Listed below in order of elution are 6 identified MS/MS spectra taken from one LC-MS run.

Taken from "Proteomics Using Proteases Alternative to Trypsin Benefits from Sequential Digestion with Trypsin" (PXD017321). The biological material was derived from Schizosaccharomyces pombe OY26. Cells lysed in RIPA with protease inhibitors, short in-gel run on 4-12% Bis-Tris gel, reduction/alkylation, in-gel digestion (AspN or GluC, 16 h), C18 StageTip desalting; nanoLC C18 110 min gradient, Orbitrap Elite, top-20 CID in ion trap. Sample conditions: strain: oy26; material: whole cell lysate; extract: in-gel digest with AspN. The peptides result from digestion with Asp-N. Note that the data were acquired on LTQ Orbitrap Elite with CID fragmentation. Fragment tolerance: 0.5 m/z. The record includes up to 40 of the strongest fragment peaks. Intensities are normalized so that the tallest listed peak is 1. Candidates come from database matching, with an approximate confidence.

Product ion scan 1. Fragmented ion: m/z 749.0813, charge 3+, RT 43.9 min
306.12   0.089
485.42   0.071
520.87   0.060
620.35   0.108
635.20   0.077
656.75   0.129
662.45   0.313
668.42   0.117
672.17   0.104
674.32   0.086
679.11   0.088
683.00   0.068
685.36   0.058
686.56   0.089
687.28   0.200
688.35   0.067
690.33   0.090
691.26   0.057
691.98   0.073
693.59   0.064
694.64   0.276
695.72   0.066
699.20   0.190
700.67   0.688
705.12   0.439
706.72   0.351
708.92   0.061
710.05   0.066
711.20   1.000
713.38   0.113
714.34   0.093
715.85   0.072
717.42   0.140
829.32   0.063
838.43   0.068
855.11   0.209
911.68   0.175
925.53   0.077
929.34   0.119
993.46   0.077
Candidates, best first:
1) DSRLVNHFAQEFKRKNKK (prob. 90%)
Marked peaks: 485.42 b8++ | 520.87 b9++ | 668.42 b6-NH3+ | 685.36 b6+ | 700.67 b17+++ | 711.20 y17+++ | 929.34 b15++

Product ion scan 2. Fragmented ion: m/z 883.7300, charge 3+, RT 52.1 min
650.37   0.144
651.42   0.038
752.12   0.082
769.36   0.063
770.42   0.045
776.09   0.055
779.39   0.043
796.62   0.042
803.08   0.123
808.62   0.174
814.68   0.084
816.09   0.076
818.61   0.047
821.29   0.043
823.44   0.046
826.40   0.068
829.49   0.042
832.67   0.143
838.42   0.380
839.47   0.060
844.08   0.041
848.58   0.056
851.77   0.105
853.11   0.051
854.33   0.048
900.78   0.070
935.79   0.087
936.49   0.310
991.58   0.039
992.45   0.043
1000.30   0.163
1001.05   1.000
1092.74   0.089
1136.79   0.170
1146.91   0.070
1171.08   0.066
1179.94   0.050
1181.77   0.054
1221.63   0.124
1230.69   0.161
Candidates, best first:
1) DATASSSSSFSSKREEAAAEPSSSTAT (prob. 90%)
Marked peaks: 650.37 y7+ | 651.42 y7+ iso1 | 779.39 y8+ | 829.49 b16++ | 935.79 b19++ | 992.45 y11+ | 1000.30 b20++ or a11+ | 1092.74 b22++ | 1181.77 y24++

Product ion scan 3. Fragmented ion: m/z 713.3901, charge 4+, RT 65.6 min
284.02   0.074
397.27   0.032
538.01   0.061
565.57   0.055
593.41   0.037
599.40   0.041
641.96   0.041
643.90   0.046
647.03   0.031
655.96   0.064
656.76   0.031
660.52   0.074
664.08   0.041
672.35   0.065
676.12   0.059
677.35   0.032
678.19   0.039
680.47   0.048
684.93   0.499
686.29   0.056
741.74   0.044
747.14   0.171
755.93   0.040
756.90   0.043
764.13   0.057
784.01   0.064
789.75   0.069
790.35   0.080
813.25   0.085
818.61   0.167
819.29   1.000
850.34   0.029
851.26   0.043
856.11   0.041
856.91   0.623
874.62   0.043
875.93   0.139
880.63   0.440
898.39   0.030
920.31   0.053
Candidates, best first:
1) DPALSETGIKEAKLGGERLKSRGYKF (prob. 90%)
Marked peaks: 284.02 b3+ | 397.27 b4+ | 813.25 y22-NH3+++ or y22-H2O+++ | 856.91 y23+++ | 880.63 y24+++

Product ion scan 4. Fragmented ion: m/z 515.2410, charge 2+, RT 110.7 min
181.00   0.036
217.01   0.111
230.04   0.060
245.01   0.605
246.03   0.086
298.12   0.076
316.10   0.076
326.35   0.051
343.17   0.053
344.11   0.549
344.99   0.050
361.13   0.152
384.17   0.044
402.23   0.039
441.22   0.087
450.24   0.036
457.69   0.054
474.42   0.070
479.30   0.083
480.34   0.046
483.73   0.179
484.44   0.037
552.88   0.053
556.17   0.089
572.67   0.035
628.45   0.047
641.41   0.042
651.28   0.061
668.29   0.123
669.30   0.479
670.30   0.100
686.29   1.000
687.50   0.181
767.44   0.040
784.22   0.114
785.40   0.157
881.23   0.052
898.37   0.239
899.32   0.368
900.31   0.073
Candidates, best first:
1) DEVPDLDNL (prob. 99%)
Marked peaks: 217.01 a2+ | 245.01 b2+ | 316.10 a3+ | 343.17 y3-H2O+ | 344.11 b3+ | 361.13 y3+ | 441.22 b4+ | 556.17 b5+ | 651.28 b6-H2O+ | 668.29 y6-H2O+ | 669.30 b6+ | 670.30 b6+ iso1 | 686.29 y6+ | 767.44 y7-H2O+ | 784.22 b7+ | 785.40 y7+ | 881.23 b8-NH3+ | 898.37 b8+

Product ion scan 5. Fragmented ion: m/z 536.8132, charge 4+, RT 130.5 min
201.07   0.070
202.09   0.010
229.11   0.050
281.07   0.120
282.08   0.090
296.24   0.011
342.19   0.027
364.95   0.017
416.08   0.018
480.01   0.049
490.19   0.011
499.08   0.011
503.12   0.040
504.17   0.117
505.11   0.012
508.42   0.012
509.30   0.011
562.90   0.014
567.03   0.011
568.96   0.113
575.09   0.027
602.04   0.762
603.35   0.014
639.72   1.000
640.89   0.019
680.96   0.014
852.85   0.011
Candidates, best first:
1) DLIVEAINKAGYEGKIKIGL (prob. 90%)
Marked peaks: 201.07 a2+ | 229.11 b2+ | 342.19 b3+ | 568.96 y16+++ | 575.09 y11++ | 602.04 y17+++ | 639.72 y18+++

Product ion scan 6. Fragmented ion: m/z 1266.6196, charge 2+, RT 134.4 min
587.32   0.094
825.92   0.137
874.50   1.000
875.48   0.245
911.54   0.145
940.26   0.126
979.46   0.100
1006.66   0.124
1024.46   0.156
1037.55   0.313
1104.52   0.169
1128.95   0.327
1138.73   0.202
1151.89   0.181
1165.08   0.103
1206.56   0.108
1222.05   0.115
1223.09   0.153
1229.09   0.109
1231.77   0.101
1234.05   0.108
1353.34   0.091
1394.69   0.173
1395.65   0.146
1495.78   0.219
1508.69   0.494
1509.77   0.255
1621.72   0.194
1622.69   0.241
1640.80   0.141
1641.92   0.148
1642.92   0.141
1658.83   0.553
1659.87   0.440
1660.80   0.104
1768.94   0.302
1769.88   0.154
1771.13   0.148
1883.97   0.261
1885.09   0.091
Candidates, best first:
1) DVSVYSLFLNQNDYPGATFLPTA (prob. 90%)
Marked peaks: 874.50 y9+ | 875.48 y9+ iso1 | 911.54 b8+ | 1006.66 b9-H2O+ | 1024.46 b9+ | 1037.55 y10+ | 1138.73 b10+ | 1394.69 y13+ | 1395.65 y13+ iso1 | 1495.78 b13+ | 1508.69 y14+ | 1509.77 y14+ iso1 | 1621.72 y15+ | 1622.69 y15+ iso1 | 1640.80 b14-H2O+ | 1641.92 b14-H2O+ iso1 | 1658.83 b14+ | 1659.87 b14+ iso1 | 1768.94 y16+ | 1769.88 y16+ iso1 | 1883.97 b17+ | 1885.09 b17+ iso1